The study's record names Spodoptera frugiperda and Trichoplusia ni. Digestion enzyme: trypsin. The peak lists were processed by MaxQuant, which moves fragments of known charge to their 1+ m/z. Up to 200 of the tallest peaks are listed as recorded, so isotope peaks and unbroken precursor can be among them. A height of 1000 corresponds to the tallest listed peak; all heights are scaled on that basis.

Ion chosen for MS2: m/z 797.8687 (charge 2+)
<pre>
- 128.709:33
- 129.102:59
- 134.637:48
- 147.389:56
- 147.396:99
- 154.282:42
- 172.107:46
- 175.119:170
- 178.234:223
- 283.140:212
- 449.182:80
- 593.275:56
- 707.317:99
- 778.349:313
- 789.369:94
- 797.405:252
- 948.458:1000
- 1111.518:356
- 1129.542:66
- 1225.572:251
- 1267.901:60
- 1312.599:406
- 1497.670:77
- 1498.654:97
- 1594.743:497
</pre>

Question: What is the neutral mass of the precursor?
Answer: The neutral mass is 1593.723 Da, from (m/z − 1.00728) × 2.

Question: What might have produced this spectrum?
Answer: PGQSNYGLANSAMER
Conf.: 0.99

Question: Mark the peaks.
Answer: 175.119 y1, 283.140 b3, 593.275 y5, 707.317 y6, 778.349 y7, 789.369 prec-NH3++, 948.458 y9, 1111.518 y10, 1225.572 y11, 1312.599 y12, 1497.670 y14

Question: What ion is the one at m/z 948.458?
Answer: m/z 948.458 is labelled y9, which refers to the last 9 residues (GLANSAMER), charge 1+.

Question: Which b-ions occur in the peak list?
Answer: b3.

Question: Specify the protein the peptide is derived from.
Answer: Fatty acid synthase (SFRICE_016610, A0A2H1WN88, Spodoptera frugiperda), residues 1987 to 2001; number of other genes with the same peptide: 2.

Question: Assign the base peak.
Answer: Identity of m/z 948.458: y9 - the last 9 residues (GLANSAMER), charge 1+.